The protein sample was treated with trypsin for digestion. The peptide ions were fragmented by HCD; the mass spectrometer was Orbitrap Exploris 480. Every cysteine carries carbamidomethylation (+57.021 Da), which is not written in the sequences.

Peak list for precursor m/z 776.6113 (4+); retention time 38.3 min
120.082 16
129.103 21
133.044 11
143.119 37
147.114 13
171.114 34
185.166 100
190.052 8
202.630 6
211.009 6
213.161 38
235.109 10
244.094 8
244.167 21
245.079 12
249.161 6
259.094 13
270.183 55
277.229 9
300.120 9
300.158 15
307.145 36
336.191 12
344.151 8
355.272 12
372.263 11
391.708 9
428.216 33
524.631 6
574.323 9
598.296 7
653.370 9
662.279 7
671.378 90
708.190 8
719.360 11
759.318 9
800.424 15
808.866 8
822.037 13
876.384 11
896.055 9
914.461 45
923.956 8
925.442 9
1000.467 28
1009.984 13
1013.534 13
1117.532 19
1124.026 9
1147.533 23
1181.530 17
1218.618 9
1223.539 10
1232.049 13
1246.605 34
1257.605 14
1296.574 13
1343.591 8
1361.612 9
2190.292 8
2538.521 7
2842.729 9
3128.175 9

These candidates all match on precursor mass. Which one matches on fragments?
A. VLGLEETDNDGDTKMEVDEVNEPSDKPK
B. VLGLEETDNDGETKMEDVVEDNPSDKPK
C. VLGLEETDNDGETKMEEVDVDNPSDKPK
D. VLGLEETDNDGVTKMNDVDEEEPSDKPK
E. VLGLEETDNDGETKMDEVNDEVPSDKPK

A

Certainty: confident, 99%
Peak identities:
185.166	a2
671.378	y6
270.183	b3
914.461	y8
213.161	b2
143.119	LG-CO internal
171.114	LG internal
428.216	PSDK internal
1000.467	y18-H2O^2
129.103	y1-H2O
244.167	y2
1181.530	y21^2
800.424	y7
300.158	GLE internal
1257.605	y11
259.094	EE internal
1232.049	y22^2
147.114	y1
1013.534	y9
1296.574	y23^2
245.079	DE internal
336.191	y6^2
372.263	y3
1223.539	y22-NH3^2
574.323	y5
391.708	y7-H2O^2
300.120	PSD internal
653.370	y6-H2O
244.094	NE internal